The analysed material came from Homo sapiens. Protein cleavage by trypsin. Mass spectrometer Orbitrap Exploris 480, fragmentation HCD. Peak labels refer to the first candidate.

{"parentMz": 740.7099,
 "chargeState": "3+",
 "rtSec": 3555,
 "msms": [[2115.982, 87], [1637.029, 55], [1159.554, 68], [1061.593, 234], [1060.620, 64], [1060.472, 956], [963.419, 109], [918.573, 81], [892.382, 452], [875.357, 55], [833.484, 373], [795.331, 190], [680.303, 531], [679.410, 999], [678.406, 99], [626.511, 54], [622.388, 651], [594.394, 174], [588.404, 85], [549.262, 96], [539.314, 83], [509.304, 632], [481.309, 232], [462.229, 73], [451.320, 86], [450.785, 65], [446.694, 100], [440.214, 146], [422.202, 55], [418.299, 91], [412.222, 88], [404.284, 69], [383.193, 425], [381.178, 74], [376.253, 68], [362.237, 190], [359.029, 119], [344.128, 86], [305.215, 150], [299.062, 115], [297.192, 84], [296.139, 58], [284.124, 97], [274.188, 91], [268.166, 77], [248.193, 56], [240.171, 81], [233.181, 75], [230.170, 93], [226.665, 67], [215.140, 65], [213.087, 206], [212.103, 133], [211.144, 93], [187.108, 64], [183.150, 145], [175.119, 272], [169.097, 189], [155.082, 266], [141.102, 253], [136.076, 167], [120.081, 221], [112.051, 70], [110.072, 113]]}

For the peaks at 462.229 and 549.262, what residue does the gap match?
The residue matching the gap of 87.033 is serine (S), residue mass 87.032.

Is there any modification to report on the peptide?
Yes: a TMTpro tag on the N-terminus.

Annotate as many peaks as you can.
175.119: y1 +R; 462.229: y4 +TGE; 549.262: y5 +S; 680.303: y6 +M; 795.331: y7 +D; 892.382: y8 +P; 446.694: y8(2+); 963.419: y9 +A; 1060.472: y10 +P; 362.237: b1 +[TMTpro]-G; 509.304: b2 +F; 622.388: b3 +I; 679.410: b4 +G; 833.484: b6 +PG; 1061.593: b8 +ID; 875.357: y8-NH3; 481.309: a2; 594.394: a3; 141.102: internal PA-CO; 155.082: internal GP; 169.097: internal PA; 212.103: internal GPG; 213.087: internal PD; 268.166: internal IGP; 284.124: internal APD; 344.128: internal PDM; 381.178: internal PAPD; 383.193: internal PGID; 120.081: imm(F); 305.215: cleaved tag

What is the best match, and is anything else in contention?
#1 [TMTpro]-GFIGPGIDVPAPDMSTGER [confident, 99%]